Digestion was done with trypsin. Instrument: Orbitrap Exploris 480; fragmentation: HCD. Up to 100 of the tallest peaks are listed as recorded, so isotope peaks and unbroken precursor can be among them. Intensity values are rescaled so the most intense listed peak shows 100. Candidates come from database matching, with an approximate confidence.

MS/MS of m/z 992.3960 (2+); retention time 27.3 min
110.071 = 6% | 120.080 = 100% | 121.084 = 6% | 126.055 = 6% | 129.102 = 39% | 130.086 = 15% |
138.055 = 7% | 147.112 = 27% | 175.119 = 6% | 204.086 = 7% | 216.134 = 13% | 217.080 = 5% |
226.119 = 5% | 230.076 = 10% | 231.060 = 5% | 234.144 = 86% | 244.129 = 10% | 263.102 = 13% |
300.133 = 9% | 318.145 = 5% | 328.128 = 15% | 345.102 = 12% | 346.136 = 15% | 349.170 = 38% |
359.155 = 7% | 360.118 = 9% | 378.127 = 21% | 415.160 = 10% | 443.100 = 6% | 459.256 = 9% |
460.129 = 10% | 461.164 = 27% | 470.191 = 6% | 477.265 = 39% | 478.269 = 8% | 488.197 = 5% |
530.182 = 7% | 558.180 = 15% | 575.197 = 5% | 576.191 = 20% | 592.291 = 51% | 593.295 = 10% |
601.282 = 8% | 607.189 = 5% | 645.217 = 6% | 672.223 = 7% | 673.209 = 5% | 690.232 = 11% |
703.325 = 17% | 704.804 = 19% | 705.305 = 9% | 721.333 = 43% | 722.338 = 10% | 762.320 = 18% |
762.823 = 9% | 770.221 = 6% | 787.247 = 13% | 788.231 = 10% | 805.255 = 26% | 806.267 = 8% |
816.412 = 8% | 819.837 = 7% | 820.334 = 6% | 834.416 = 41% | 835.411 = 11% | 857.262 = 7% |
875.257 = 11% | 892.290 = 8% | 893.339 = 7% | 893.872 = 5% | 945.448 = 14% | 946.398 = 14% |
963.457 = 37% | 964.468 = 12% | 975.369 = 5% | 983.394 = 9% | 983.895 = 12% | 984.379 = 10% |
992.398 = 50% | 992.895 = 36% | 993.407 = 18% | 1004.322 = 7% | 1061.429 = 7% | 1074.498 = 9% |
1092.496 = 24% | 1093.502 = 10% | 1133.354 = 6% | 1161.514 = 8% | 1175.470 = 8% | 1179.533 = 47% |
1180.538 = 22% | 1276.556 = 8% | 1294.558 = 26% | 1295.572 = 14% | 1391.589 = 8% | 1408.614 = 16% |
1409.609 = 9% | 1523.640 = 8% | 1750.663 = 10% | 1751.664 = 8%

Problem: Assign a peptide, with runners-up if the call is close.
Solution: (-17.03)-QSFDDNDSEELEDKDSK (confidence 99%)

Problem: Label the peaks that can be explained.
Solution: imm. F = 120.08, y2 = 234.14, y5 = 592.29, prec^2 = 992.40, y10 = 1179.53, y6 = 721.33, y7 = 834.42, y4 = 477.27, y1-H2O = 129.10, y3 = 349.17, y8 = 963.46, prec^2 13C = 992.90, b4 = 461.16, y1 = 147.11, y11 = 1294.56, b7 = 805.26, y9 = 1092.50, y10 13C = 1180.54, internal-FDD = 378.13, b5 = 576.19, y12^2 = 704.80, y13^2 = 762.32, y6-H2O = 703.33, b3 = 346.14, b3-H2O = 328.13, y1-NH3 = 130.09, b5-H2O = 558.18, y11 13C = 1295.57, y8-H2O = 945.45, b7-H2O = 787.25, y2-H2O = 216.13, internal-FD = 263.10, prec-H2O^2 13C = 983.90, y8 13C = 964.47, internal-DDN = 345.10, b8-NH3 = 875.26, b6 = 690.23, b7-NH3 = 788.23, y9 13C = 1093.50, y6 13C = 722.34, y5 13C = 593.30, internal-DDND = 460.13, b15 = 1750.66, internal-DN = 230.08, internal-DK = 244.13, prec-H2O^2 = 983.39, y12^2 13C = 705.31, y13^2 13C = 762.82, y9-H2O = 1074.50, y4-H2O = 459.26, y4 13C = 478.27, y7-H2O = 816.41, y11-H2O = 1276.56, b8 = 892.29, y13 = 1523.64, b15 13C = 1751.66, y10-H2O = 1161.51, internal-DKD = 359.16, y14^2 = 819.84, b6-H2O = 672.22, imm. F 13C = 121.08, y14^2 13C = 820.33, b10-NH3 = 1133.35, internal-SE = 217.08, internal-DD = 231.06, b6-NH3 = 673.21, a3 = 318.15, internal-EDKD = 488.20

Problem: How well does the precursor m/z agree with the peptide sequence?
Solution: theoretical_mz=992.4005; error=-4.6 ppm.

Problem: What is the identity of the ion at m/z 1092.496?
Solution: Assignment for m/z 1092.496: y9, i.e. the last 9 residues (EELEDKDSK), charge 1+.